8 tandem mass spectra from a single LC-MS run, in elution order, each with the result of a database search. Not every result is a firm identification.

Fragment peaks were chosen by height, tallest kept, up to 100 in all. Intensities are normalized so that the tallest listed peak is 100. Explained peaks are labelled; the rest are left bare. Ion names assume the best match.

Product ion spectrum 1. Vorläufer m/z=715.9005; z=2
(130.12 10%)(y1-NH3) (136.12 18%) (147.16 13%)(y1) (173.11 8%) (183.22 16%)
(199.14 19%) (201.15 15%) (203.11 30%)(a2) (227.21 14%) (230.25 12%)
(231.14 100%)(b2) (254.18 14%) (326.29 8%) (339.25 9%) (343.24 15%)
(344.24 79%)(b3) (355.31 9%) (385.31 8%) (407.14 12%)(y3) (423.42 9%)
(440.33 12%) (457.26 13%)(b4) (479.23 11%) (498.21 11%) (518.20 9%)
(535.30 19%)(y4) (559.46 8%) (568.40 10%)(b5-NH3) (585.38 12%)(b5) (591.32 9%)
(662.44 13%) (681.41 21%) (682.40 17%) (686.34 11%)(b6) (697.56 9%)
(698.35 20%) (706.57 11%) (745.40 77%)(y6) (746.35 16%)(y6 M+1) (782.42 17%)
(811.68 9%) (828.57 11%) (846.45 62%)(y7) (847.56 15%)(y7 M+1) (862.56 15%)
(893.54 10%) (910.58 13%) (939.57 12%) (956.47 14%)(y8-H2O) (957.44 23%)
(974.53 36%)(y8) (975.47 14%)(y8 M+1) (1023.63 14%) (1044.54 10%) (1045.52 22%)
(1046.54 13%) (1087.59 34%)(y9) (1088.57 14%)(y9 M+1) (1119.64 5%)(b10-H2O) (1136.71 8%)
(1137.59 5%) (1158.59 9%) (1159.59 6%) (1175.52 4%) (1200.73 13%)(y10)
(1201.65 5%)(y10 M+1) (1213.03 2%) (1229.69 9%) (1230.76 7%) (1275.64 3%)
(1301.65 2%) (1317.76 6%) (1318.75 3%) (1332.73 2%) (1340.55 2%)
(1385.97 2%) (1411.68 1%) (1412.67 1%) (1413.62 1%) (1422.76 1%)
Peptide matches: {"TEILQTPIQLM[Oxidation]K": "tentative", "TEILQTPLQLM[Oxidation]K": "tentative"}
Leucine and isoleucine cannot be told apart here.

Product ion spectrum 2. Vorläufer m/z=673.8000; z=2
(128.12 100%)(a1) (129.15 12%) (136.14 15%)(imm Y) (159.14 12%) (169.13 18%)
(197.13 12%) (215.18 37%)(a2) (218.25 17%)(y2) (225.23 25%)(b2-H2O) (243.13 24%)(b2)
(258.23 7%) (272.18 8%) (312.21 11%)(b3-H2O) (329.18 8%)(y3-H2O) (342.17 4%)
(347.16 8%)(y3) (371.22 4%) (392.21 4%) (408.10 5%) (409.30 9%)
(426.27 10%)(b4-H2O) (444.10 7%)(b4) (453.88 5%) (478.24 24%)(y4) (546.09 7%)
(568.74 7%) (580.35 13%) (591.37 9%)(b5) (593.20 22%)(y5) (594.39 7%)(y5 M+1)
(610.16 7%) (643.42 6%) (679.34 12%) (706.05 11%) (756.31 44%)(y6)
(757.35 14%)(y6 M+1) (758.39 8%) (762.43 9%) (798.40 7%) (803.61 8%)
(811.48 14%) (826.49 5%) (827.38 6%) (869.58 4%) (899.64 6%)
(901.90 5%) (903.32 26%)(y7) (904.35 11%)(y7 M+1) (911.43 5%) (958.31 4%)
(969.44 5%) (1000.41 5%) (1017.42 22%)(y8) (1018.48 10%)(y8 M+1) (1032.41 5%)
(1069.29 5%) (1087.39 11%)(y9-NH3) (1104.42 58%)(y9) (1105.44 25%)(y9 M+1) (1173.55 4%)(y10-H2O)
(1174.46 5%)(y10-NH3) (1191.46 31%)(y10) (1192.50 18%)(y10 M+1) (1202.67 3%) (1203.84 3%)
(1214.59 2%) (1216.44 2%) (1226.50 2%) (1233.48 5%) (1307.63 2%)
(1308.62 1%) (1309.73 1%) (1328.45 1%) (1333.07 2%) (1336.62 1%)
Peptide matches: {"[Acetyl]-LSSNFYDMEAK": "leaning"}

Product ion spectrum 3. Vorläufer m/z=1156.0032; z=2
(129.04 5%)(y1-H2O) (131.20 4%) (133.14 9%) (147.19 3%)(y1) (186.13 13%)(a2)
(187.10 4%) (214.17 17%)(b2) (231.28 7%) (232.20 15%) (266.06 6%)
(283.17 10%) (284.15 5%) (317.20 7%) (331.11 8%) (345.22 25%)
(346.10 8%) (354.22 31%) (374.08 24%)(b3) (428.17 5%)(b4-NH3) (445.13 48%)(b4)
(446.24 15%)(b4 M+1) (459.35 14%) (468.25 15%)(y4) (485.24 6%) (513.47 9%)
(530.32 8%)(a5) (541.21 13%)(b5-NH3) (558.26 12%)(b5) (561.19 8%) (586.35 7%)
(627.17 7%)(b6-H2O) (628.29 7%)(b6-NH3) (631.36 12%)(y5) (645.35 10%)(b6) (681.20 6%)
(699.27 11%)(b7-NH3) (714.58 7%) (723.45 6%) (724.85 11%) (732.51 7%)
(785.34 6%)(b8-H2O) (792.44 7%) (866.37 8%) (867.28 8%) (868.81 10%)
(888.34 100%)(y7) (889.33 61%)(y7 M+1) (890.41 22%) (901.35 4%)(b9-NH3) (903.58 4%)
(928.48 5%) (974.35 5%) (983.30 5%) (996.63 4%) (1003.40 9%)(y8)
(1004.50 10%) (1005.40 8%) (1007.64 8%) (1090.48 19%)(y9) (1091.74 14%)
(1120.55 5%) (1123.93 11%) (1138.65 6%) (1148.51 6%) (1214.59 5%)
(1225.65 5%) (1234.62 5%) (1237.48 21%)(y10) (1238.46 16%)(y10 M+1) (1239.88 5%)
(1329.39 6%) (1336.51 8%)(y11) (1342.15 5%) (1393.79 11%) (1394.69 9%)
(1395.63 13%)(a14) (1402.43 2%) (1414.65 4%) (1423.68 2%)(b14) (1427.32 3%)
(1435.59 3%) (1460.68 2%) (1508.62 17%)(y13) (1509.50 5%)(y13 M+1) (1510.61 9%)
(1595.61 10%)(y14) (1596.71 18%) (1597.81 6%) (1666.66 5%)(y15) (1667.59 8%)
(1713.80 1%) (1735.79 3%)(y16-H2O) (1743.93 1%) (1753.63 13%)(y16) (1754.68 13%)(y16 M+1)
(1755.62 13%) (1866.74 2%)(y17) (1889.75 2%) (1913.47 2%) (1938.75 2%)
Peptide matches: {"NVC[Carbamidomethyl]AISASN[Deamidated]GVFSDPC[Carbamidomethyl]YGTYK": "fairly confident"}
Stretches of unproven order: N1-V2, N9-G10, P15-C16, G18-Y20

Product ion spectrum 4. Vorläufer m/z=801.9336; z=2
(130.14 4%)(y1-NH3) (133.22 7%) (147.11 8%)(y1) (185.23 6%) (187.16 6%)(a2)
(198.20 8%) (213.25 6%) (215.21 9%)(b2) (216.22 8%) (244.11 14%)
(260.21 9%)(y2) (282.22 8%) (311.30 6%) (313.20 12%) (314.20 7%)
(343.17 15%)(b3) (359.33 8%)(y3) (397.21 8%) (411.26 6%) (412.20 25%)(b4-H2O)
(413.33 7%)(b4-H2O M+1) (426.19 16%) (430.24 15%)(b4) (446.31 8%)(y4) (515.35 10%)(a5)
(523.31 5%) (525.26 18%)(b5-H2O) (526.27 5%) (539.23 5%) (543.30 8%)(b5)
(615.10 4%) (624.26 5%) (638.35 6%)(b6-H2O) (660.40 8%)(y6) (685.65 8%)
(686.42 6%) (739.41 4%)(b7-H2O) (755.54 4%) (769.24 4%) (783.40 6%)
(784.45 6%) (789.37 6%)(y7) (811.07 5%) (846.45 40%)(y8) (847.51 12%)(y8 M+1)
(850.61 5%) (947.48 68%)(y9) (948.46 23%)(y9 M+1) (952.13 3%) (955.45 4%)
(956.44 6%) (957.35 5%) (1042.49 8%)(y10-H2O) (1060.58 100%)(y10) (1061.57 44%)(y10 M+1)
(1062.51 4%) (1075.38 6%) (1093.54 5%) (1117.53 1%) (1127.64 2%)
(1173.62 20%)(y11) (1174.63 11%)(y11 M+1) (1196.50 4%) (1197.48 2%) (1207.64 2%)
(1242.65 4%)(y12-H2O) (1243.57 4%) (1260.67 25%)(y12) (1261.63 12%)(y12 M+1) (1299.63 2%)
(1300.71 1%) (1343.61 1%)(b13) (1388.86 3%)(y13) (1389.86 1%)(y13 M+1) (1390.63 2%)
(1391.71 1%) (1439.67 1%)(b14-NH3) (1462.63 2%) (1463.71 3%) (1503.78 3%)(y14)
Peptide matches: {"VDQSILTGES[Formyl]VSVLK": "tentative", "VDQSILTGES[Formyl]VSVIK": "tentative"}
Leucine and isoleucine cannot be told apart here.

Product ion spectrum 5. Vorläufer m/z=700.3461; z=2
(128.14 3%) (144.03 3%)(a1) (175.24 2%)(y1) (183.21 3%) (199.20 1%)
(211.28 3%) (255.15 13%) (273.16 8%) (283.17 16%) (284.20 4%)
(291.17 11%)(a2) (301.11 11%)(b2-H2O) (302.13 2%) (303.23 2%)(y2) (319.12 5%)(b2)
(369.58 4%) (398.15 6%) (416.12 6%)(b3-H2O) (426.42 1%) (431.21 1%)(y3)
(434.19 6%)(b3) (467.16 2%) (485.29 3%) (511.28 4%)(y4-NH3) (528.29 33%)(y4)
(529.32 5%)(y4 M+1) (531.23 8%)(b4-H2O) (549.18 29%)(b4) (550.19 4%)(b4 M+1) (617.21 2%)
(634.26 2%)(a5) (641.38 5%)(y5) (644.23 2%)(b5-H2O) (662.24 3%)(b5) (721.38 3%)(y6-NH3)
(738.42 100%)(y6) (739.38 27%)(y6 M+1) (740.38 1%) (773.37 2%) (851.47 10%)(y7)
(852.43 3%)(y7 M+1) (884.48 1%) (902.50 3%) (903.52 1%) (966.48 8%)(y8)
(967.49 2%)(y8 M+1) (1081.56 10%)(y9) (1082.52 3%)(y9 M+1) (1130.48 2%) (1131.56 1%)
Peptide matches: {"[Acetyl]-EFDDLPLPQQR": "leaning"}

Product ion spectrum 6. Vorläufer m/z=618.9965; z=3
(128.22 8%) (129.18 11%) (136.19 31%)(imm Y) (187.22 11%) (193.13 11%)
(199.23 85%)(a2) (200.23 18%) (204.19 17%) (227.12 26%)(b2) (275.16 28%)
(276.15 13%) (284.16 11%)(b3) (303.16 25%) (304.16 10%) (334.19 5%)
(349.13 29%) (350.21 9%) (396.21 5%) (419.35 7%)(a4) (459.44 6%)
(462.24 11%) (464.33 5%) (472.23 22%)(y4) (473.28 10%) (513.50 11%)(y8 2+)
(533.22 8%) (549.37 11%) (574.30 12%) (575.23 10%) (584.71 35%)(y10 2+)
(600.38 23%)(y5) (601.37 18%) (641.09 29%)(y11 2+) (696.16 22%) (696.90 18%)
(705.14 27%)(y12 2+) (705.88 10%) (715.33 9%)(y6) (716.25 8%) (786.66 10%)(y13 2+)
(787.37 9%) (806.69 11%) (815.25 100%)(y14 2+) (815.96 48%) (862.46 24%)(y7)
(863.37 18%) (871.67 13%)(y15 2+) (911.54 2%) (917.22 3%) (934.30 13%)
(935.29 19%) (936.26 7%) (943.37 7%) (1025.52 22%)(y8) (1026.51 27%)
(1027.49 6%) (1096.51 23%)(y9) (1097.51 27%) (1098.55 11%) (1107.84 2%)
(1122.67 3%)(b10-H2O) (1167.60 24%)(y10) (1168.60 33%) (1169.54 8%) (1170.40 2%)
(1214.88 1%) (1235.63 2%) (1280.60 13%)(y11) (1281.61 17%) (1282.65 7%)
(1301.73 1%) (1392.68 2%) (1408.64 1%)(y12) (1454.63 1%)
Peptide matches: {"LLGYQLAAYFDKPT[Formyl]AR": "fairly confident"}
Stretches of unproven order: P13-R16

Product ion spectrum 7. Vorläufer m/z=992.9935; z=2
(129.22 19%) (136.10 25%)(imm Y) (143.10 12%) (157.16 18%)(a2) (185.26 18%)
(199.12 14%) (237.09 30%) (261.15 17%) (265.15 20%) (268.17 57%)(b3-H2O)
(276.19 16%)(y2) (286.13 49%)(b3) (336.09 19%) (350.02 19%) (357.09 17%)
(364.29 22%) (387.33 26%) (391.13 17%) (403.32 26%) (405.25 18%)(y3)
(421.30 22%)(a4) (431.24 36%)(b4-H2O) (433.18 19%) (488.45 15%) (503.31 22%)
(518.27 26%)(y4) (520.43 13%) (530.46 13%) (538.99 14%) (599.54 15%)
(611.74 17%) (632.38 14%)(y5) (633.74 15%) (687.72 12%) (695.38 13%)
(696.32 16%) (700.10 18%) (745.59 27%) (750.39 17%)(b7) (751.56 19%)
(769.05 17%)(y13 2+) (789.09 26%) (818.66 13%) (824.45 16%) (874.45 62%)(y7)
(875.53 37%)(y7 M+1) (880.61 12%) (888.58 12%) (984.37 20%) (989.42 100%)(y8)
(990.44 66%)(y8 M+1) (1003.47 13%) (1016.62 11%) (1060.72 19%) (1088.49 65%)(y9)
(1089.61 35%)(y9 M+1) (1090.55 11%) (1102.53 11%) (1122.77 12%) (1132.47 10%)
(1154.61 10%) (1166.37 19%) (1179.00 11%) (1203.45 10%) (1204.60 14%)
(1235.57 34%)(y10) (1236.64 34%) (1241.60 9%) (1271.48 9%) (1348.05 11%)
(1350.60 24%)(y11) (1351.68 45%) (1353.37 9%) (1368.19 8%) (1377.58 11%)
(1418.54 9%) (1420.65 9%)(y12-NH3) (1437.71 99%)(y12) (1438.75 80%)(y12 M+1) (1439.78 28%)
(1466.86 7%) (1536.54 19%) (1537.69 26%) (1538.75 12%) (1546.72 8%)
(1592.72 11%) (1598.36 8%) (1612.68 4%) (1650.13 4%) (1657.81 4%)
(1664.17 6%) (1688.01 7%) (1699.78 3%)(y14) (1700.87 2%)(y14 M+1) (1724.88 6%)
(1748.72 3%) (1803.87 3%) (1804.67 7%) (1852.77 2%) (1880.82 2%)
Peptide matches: {"LATYVSDFVN[Deamidated]ELNLEEK": "confident"}
Stretches of unproven order: L1-T3, E11-L12, E16-K17

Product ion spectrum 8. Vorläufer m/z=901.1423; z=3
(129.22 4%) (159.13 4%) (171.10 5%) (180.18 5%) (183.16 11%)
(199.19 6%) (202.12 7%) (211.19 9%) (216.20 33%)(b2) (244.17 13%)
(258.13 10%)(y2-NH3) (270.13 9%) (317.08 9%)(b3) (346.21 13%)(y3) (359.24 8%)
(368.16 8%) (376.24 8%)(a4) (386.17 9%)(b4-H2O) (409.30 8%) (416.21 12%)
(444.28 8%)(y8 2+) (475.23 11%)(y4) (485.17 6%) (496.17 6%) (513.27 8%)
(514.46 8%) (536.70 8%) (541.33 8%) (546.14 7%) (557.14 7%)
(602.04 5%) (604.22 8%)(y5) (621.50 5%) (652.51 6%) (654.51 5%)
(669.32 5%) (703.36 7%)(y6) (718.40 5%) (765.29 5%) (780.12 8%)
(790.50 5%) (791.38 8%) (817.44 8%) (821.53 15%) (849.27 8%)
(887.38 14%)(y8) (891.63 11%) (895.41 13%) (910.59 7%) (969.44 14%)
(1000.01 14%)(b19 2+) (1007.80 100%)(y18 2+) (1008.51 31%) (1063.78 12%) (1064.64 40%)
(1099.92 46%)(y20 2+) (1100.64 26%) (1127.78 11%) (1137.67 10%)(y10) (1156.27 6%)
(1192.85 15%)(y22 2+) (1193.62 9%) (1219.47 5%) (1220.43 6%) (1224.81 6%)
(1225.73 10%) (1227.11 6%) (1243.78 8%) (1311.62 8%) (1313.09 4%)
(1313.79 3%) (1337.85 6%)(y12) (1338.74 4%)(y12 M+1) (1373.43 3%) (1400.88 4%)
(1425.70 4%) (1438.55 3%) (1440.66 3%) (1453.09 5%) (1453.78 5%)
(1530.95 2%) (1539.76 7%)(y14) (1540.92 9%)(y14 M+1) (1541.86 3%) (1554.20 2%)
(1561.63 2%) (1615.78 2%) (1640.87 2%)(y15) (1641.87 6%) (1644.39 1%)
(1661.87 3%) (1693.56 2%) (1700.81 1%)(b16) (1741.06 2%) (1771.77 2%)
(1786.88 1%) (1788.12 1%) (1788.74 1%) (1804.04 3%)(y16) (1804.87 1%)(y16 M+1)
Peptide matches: {"SQTSVALPIYTSDLSHLALVEEAQK selected as M+1": "confident"}
Stretches of unproven order: S1-Q2, S4-V5, A6-L7, P8-I9, S12-D13, L14-S15, A18-L19, A23-K25

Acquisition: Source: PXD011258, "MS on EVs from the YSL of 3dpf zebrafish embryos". Material from Danio rerio was analysed. Experimental condition: material: extracellular vesicles. Enzyme used for proteolysis: trypsin. MS2 spectra: HCD, acquired on LTQ Orbitrap. Fragment m/z values are accurate only to about 0.5.